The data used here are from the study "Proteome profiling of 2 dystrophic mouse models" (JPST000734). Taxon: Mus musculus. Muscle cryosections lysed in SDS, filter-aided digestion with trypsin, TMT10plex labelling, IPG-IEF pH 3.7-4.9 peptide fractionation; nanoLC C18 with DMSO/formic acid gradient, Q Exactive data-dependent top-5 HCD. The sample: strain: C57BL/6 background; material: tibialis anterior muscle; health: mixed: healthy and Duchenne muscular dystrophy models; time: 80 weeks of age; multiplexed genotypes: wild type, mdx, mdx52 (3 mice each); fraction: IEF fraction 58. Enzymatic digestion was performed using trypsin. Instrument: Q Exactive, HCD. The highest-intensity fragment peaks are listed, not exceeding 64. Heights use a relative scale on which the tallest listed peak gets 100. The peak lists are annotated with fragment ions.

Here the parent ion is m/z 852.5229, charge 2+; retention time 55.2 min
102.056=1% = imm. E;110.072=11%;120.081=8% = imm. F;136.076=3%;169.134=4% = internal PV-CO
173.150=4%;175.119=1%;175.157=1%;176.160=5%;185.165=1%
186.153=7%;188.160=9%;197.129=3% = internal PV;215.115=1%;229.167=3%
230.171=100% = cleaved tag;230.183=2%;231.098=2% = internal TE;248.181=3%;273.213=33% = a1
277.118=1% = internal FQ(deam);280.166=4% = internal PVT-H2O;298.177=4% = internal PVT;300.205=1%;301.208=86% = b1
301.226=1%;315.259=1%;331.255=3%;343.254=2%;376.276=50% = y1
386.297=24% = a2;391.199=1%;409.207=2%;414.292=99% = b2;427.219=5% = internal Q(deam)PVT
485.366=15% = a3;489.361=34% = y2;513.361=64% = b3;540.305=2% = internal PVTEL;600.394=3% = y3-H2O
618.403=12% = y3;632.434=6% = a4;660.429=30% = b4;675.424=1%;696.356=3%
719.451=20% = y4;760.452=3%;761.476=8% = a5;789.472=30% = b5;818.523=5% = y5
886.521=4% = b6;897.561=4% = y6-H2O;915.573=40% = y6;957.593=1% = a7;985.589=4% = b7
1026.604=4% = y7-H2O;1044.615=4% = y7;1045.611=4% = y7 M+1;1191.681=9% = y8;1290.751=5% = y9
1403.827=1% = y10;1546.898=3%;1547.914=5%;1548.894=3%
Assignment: (tmt)-ALVFQ(deam)PVTELK(tmt) (high)
Modified residues: a TMT 6/10/11-plex tag on the N-terminus, deamidation on Q5 and a TMT 6/10/11-plex tag on K11 | Calculated monoisotopic mass: 1703.0275 Da | Mass error: +2.2 ppm | Matched intensity: 90% | Bond coverage: 10 of 10 | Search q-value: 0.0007 | Organism: Mus musculus | Observed mass: 1703.031 Da